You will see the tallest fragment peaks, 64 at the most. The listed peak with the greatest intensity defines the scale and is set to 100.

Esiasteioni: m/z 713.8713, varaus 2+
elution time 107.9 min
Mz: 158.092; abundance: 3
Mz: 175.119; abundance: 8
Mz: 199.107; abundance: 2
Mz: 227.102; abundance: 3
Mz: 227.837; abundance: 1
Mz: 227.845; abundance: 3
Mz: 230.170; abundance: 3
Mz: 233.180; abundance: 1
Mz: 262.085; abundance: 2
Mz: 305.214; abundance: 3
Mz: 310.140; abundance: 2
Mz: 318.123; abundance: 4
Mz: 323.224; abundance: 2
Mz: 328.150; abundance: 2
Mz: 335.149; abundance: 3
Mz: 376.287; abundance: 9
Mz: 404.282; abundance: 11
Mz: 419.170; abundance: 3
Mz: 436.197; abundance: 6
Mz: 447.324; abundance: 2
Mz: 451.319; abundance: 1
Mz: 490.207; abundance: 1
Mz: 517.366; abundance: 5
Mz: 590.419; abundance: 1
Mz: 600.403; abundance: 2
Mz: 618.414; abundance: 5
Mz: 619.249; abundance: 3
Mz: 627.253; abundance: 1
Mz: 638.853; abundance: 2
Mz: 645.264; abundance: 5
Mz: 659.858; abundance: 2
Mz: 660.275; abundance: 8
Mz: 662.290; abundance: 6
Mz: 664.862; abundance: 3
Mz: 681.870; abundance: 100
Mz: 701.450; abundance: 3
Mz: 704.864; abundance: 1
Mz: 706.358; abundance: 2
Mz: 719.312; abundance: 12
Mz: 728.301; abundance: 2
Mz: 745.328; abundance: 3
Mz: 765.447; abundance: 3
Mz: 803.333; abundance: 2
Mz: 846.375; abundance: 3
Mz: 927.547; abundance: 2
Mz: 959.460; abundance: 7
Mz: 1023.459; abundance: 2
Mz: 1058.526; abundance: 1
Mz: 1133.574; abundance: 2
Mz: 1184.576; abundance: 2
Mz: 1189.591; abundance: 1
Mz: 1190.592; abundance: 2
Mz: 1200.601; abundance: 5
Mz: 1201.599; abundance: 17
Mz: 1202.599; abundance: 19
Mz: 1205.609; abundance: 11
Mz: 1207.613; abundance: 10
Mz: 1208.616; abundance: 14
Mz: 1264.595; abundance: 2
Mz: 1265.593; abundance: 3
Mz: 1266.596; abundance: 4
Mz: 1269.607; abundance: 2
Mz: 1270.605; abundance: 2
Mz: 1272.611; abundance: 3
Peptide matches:
1. [TMTpro]-VLTM[Oxidation]PETC[Carbamidomethyl]R [0.99]
Elemental formula: C53[13C]7H104N14[15N]2O19S2 | Calculated monoisotopic mass: 1425.7281 Da | Intensity explained: 56% | Backbone bonds with an ion: 7 of 8 | Protein's organism: Homo sapiens | Neutral mass: 1425.728 Da
Peak identities: y_1-NH3 (158.092) | y_1 (175.119) | tag ion (305.214) | int PET-H2O (310.140) | y_2-NH3 (318.123) | int PET (328.150) | y_2 (335.149) | a_1 (376.287) | b_1 (404.282) | y_3-NH3 (419.170) | y_3 (436.197) | b_2 (517.366) | a_3 (590.419) | b_3-H2O (600.403) | b_3 (618.414) | y_5-NH3 (645.264) | y_5 (662.290) | parent-CH4SO²⁺ (681.870) | b_4-CH4SO (701.450) | parent-H2O²⁺ (704.864) | y_6-CH4SO (745.328) | b_4 (765.447) | y_7-CH4SO (846.375) | b_6-CH4SO (927.547) | y_8-CH4SO (959.460) | y_8 (1023.459)

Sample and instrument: The sample is from Homo sapiens. Recorded for this sample: method: TMTpro 18-plex, Orbitrap HCD MS2. The peptides result from digestion with trypsin. Fragmentation: HCD.